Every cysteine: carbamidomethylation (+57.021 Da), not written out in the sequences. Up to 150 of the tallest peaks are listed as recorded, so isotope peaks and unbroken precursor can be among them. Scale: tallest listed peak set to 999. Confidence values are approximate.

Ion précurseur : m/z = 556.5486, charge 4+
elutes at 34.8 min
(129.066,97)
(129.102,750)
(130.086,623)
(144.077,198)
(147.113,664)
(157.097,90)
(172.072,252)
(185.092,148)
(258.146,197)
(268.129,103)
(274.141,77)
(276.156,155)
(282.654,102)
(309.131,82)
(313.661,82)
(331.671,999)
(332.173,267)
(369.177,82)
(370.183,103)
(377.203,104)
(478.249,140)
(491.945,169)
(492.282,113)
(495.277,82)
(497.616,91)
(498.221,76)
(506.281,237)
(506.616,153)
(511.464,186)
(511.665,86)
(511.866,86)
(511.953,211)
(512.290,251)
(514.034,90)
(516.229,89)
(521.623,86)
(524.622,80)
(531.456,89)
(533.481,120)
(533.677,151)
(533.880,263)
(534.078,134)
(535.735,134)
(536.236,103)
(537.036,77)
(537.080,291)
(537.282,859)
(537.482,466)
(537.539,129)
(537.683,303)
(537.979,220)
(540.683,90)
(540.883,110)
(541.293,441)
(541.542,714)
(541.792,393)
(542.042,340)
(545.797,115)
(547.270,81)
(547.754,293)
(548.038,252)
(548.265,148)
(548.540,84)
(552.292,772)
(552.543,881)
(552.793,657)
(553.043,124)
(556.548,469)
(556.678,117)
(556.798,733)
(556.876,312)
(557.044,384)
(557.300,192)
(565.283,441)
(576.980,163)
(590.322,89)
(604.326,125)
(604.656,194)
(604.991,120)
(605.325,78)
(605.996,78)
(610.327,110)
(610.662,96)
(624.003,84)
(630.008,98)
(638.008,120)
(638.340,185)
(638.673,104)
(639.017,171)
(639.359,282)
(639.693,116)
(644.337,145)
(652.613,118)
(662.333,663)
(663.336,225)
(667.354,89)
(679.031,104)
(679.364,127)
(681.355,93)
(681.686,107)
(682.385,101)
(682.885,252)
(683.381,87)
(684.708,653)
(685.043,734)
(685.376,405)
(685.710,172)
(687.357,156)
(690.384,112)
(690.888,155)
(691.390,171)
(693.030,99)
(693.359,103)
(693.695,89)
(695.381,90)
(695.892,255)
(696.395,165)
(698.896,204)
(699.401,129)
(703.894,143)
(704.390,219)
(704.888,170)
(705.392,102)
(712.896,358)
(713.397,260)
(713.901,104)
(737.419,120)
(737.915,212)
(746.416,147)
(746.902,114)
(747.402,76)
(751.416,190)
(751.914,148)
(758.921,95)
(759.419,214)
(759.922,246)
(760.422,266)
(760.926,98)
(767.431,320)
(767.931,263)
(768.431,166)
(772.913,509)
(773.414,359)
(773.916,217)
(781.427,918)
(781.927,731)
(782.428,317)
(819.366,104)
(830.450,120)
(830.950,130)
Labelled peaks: 129.102 y1-H2O | 130.086 y1-NH3 | 144.077 a1 | 147.113 y1 | 172.072 b1 | 258.146 y2-H2O | 274.141 b4-NH3^2+ | 276.156 y2 | 282.654 b4^2+ | 309.131 b2 | 331.671 y6^2+ | 332.173 y6^2+ 13C | 377.203 y3 | 478.249 y4 | 516.229 int. PSTTE | 547.270 b4-NH3 | 552.292 p-NH3^4+ | 552.543 p-NH3^4+ 13C | 552.793 p-NH3^4+ 13C2 | 553.043 p-NH3^4+ 13C3 | 556.548 p^4+ | 556.798 p^4+ 13C | 557.044 p^4+ 13C2 | 557.300 p^4+ 13C3 | 565.283 y5 | 639.017 y17^3+ | 662.333 y6 | 663.336 y6 13C | 684.708 y18^3+ | 685.043 y18^3+ 13C | 685.376 y18^3+ 13C2 | 685.710 y18^3+ 13C3 | 693.030 b18^3+ | 693.359 b18^3+ 13C | 693.695 b18^3+ 13C2 | 703.894 b12-H2O^2+ | 704.390 b12-NH3^2+ | 704.888 b12-NH3^2+ 13C | 705.392 b12-NH3^2+ 13C2 | 712.896 b12^2+ | 713.397 b12^2+ 13C | 713.901 b12^2+ 13C2 | 772.913 b13-NH3^2+ | 773.414 b13-NH3^2+ 13C | 773.916 b13-NH3^2+ 13C2 | 781.427 b13^2+ | 781.927 b13^2+ 13C | 782.428 b13^2+ 13C2 | 830.450 y15^2+ | 830.950 y15^2+ 13C
Candidate peptides:
1. [+43.0058]-QHVRPAPPRLQTHPSTTEK [0.90]
Modified residues: carbamylation on the N-terminus
Formula: C95H155N33O29
Calculated monoisotopic mass: 2222.1668 Da
Matched intensity: 51%
Backbone bonds with an ion: 10 of 18

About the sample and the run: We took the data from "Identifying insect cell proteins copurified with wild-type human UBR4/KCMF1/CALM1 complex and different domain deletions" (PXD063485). Material from Trichoplusia ni was analysed. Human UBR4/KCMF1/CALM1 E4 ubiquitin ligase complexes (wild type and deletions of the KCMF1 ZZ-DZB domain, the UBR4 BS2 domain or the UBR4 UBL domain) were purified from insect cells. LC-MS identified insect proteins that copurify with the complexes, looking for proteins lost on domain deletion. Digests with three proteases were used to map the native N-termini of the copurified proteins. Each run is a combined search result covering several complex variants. Sample conditions: strain: High Five cells; material: purified recombinant human UBR4/KCMF1/CALM1 complex with copurified insect proteins; extract: HisTrap affinity and size-exclusion purification. The protease used was trypsin. Setup: Orbitrap Exploris 480, HCD.